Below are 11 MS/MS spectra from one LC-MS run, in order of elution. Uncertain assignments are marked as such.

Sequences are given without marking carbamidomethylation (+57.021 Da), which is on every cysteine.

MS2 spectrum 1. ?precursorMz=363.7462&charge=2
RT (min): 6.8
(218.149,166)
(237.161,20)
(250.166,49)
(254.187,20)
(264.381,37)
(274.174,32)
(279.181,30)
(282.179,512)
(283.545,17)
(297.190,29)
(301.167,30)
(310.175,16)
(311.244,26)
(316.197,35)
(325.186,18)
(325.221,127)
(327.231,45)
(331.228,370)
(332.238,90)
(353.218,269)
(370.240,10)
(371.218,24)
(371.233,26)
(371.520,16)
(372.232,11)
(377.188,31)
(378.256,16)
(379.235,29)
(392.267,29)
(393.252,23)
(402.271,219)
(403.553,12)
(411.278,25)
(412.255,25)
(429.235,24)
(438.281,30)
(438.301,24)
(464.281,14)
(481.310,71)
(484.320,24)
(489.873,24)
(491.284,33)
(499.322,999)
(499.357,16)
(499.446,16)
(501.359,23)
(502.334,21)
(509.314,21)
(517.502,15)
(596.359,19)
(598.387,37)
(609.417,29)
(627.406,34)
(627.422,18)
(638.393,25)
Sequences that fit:
#1 VKPALAK (prob. 45%)
Measured neutral mass: 725.478 Da
Fragment assignments:
  218.15 y2+
  250.17 y5++
  282.18 b6-NH3++
  297.19 internal KPA
  325.22 b3+
  331.23 y3+
  353.22 internal PALA
  378.26 b4-H2O+
  379.24 b4-NH3+
  402.27 y4+
  499.32 y5+
  627.42 y6+

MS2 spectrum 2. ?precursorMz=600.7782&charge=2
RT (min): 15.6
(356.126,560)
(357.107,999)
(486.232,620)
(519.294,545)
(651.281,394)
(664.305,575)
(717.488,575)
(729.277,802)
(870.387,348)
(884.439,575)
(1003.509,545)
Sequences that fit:
#1 NSDGIDLDHSK (prob. 60%)
Measured neutral mass: 1199.542 Da
Fragment assignments:
  356.13 b4-H2O+
  357.11 b4-NH3+
  486.23 y4+
  884.44 y8+

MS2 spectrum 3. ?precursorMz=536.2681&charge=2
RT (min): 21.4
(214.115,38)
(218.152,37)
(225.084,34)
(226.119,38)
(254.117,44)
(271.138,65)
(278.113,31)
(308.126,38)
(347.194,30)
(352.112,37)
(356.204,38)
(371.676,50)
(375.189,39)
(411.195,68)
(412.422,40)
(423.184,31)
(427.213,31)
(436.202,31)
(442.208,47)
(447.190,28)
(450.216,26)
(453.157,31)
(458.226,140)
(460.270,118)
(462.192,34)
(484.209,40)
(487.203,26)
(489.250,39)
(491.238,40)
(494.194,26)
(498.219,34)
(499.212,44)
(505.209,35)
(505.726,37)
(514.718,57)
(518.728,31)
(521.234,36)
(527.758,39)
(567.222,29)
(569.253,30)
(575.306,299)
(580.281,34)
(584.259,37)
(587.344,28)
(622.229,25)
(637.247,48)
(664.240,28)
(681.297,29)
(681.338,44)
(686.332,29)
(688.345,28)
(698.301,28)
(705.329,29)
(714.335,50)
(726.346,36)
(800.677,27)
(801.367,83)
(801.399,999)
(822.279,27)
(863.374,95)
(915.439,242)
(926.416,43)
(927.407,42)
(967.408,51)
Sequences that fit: no confident match
Measured neutral mass: 1070.522 Da

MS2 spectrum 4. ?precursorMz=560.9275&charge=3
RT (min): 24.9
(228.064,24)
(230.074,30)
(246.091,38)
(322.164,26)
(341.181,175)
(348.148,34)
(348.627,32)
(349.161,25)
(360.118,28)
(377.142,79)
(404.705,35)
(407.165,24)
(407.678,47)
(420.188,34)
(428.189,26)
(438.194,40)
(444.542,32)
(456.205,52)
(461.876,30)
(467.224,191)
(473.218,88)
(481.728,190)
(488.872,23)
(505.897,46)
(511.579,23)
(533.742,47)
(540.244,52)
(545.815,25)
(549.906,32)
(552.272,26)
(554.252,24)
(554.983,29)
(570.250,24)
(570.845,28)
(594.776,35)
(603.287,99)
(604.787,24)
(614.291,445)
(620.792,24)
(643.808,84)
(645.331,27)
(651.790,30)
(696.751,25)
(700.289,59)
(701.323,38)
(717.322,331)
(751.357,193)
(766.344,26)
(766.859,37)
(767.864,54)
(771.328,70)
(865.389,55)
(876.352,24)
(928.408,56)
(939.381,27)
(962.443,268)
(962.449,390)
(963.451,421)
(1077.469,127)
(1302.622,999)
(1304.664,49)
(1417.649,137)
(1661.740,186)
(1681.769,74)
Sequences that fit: unknown
Measured neutral mass: 1679.761 Da
Some peaks fit a peptide that may have been co-isolated: FNDPKDPNHFYER, 3+, precursor 560.26. Ions: y3+ 467.22, y4+ 614.29, b6+ 717.32, y5+ 751.36, y7+ 962.45, y8+ 1077.47, y10+ 1302.62, y11+ 1417.65

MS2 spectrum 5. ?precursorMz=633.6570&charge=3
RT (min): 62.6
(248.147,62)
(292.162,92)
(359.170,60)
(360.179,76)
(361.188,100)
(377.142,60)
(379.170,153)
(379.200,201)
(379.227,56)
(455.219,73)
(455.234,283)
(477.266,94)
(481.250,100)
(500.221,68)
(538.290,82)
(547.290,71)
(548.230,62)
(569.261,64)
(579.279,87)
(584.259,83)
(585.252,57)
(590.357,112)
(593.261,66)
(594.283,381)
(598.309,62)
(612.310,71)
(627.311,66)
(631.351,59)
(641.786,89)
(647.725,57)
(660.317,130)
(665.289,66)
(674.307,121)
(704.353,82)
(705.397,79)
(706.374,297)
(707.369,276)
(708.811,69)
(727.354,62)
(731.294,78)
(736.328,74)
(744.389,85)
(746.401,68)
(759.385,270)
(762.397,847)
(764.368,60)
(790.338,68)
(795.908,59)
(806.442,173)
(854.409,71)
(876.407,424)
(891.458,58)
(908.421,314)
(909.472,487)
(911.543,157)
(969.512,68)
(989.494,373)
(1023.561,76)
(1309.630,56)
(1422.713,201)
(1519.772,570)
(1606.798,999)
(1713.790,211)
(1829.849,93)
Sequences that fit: unknown
Measured neutral mass: 1897.949 Da
Some peaks fit a peptide that may have been co-isolated: YKSPIDGDIFGDIDKSK, 3+, precursor 633.33. Ions: b3+ 379.20, y4+ 477.27, y7+ 762.40, b8+ 876.41, y8+ 909.47, b9+ 989.49, y12+ 1309.63, y13+ 1422.71, y14+ 1519.77, y15+ 1606.80

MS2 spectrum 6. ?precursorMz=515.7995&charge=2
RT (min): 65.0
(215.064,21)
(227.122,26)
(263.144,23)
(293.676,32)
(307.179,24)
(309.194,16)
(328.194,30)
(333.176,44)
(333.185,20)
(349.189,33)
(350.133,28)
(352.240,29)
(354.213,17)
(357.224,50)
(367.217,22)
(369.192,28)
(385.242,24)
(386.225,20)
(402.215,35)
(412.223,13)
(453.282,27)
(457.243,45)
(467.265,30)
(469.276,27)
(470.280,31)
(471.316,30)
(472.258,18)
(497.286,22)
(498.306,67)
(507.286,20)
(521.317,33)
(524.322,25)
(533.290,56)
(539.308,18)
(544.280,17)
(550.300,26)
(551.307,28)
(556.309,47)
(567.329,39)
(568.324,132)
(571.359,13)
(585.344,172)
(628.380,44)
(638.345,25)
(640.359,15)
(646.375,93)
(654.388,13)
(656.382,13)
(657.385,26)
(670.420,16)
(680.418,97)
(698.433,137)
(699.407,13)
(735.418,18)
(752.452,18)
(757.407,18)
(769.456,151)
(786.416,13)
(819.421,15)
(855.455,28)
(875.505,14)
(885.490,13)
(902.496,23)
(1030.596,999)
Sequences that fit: no reliable match
Measured neutral mass: 1029.584 Da

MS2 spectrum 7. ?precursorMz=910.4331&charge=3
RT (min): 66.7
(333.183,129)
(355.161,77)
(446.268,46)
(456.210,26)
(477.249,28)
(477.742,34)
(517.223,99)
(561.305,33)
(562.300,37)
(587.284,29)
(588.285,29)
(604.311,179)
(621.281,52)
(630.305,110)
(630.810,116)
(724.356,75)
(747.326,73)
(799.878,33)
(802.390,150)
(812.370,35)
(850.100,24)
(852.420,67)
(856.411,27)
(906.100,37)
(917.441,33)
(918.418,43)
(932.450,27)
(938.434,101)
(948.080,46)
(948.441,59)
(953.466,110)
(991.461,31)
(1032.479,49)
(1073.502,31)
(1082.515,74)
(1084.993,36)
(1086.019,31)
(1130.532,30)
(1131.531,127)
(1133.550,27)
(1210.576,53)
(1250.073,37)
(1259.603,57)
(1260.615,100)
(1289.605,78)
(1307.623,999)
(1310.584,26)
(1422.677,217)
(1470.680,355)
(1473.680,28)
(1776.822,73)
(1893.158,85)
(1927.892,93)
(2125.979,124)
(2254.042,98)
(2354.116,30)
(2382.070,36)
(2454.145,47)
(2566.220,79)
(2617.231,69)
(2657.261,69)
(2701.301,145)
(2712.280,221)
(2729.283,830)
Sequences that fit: no peptide assigned
Measured neutral mass: 2728.277 Da

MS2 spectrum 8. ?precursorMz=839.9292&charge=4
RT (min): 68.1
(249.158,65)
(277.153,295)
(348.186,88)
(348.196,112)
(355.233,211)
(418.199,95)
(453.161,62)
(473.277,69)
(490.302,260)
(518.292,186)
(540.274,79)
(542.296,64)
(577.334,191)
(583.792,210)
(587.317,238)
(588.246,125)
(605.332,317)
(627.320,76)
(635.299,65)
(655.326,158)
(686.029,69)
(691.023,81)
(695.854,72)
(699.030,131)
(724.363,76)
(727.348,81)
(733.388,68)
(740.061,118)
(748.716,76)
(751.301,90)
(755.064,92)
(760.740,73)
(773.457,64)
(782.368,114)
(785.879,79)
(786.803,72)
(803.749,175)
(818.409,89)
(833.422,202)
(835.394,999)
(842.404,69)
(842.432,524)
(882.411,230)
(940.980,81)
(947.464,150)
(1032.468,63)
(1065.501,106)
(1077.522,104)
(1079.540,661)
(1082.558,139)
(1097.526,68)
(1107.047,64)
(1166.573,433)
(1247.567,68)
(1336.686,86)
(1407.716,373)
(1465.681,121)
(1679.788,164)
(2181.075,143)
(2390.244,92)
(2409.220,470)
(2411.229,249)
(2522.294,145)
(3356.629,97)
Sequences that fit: no confident match
Measured neutral mass: 3355.688 Da

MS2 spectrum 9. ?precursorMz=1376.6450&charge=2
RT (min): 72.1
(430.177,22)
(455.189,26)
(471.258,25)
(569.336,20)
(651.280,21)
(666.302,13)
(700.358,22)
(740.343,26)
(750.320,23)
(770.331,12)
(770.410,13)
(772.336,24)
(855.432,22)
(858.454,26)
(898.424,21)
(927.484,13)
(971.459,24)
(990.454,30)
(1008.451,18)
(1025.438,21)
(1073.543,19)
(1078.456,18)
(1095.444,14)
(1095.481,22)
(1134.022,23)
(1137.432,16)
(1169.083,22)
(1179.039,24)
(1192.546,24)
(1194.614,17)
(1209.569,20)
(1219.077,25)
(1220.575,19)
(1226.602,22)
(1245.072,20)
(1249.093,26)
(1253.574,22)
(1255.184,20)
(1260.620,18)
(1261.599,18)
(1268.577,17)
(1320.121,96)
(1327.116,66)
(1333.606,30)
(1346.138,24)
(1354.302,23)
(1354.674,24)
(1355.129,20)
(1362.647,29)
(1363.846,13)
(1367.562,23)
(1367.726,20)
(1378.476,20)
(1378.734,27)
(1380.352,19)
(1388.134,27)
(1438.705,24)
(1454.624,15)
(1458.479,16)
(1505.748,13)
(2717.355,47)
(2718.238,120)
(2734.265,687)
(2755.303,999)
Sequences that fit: not identified
Measured neutral mass: 2751.275 Da

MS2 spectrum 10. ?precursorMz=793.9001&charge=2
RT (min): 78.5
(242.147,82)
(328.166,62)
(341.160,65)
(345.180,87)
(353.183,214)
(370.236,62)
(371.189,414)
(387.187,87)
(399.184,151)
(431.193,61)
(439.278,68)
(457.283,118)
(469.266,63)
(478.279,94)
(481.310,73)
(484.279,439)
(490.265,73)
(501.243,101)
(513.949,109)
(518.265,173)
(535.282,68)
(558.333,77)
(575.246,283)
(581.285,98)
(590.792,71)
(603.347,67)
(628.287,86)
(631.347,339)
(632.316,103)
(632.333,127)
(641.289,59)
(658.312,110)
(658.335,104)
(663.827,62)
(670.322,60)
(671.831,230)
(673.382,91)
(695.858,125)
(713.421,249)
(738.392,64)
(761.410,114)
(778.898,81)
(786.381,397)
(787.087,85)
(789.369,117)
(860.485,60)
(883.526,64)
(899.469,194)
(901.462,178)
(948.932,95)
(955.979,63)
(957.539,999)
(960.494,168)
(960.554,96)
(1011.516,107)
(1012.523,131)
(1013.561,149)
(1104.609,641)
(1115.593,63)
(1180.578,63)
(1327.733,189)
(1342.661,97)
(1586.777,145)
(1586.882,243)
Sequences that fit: no peptide assigned
Measured neutral mass: 1585.786 Da
Some peaks fit a peptide that may have been co-isolated: IEQLFPFPVEQIK, 2+, precursor 794.44. Ions: b4+ 484.28, b5+ 631.35, y6+ 713.42, y7+ 860.49, y8+ 957.54, y9+ 1104.61

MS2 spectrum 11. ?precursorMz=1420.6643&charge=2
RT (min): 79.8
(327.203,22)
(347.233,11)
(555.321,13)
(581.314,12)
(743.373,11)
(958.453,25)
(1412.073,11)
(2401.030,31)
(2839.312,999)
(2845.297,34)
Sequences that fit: none found
Measured neutral mass: 2839.314 Da

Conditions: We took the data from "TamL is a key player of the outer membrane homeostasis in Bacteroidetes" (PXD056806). The sample under study is from Flavobacterium johnsoniae. Digestion was done with trypsin. Spectra were acquired on timsTOF Pro.